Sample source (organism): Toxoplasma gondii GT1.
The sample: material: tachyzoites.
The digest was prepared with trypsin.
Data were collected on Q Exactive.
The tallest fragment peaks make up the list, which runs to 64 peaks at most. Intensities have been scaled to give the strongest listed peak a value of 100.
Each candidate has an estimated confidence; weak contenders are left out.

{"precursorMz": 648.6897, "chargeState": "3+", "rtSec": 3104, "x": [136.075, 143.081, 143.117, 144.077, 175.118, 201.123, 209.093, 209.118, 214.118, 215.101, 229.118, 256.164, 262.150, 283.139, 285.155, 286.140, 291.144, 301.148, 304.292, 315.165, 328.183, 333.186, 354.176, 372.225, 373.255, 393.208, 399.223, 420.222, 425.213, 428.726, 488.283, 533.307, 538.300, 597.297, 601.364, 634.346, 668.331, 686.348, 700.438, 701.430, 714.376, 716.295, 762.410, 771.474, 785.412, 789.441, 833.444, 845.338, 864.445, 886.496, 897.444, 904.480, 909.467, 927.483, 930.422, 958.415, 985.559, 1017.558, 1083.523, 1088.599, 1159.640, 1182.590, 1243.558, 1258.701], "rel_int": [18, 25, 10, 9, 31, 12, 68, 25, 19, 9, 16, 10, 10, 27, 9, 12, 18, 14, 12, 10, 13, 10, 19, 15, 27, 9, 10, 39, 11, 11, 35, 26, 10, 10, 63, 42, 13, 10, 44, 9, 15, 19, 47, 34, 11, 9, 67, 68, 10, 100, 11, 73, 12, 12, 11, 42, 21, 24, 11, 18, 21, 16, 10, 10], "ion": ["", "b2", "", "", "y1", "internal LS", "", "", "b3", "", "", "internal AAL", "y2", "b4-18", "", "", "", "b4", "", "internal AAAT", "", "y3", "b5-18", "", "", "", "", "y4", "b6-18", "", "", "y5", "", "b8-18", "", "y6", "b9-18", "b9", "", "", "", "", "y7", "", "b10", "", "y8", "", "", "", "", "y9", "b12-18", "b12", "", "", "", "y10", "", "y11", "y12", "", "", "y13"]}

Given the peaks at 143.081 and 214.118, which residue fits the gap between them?
A gap of 71.037 fits alanine (A), residue mass 71.037.

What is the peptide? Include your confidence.
AAASAAATAVAALAAQTLSASR (confident, 99%)